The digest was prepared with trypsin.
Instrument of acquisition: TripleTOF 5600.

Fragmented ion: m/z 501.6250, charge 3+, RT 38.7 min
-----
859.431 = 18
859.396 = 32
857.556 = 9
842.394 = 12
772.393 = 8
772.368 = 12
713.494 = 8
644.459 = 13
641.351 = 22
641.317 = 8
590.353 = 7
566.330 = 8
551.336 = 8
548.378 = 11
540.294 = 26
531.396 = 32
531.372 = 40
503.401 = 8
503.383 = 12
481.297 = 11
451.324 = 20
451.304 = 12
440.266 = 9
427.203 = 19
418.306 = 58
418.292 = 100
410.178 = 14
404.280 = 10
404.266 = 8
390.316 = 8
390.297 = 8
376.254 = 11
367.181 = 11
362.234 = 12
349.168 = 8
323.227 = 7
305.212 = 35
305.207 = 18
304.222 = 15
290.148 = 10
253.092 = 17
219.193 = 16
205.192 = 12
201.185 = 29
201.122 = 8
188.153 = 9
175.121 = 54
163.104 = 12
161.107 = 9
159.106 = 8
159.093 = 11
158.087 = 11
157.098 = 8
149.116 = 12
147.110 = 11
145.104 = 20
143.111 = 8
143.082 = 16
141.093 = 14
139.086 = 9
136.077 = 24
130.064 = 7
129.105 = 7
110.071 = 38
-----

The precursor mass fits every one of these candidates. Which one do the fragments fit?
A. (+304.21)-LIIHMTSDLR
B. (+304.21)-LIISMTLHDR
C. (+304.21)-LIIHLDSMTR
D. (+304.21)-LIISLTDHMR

(B)

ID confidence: secure
Peaks accounted for:
110.071 → imm. H
175.121 → y1
290.148 → y2
305.212 → tag ion
390.297 → a1
410.178 → y3-NH3
418.292 → b1
427.203 → y3
503.383 → a2
531.372 → b2
540.294 → y4
644.459 → b3
713.494 → b4-H2O
772.368 → y6
842.394 → y7-NH3
859.396 → y7